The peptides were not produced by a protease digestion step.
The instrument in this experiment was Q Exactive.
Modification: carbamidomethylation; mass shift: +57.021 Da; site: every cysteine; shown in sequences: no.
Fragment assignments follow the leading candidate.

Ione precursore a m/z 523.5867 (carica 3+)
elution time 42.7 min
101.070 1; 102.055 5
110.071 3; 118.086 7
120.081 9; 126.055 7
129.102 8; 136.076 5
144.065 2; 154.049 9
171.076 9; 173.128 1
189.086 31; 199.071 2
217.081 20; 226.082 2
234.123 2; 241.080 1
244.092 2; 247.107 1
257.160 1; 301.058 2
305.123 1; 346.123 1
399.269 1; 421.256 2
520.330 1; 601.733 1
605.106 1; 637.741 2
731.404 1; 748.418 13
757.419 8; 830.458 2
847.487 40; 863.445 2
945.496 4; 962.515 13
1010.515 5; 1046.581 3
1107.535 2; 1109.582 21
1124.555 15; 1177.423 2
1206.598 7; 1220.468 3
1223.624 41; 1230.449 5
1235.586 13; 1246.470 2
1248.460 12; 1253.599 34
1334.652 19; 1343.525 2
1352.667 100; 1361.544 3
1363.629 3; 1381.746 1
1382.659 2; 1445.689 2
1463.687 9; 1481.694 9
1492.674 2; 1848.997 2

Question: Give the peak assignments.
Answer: [(118.086, "y1 +V"), (421.256, "y3 +FR"), (847.487, "y7"), (962.515, "y8 +D"), (1109.582, "y9 +F"), (1223.624, "y10 +N"), (1352.667, "y11 +E"), (217.081, "b2 +SE"), (346.123, "b3 +E"), (257.160, "y2-NH3"), (830.458, "y7-NH3"), (945.496, "y8-NH3"), (1206.598, "y10-NH3"), (1334.652, "y11-H2O"), (1463.687, "y12-H2O"), (199.071, "b2-H2O"), (189.086, "a2"), (226.082, "internal EN-H2O"), (244.092, "internal EN"), (102.055, "imm. E"), (120.081, "imm. F")]

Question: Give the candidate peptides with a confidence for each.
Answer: SEENFDGNRVFRV
Certainty: near certain

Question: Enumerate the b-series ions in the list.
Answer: b2 and b3.

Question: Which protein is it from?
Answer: Carboxypeptidase B (Cpb1, B2RS76), residues 16 to 28.

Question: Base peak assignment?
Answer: m/z 1352.667: y11, the last 11 residues (ENFDGNRVFRV), charge 1+.

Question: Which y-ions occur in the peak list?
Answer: y1, y3, y7, y8, y9, y10 and y11.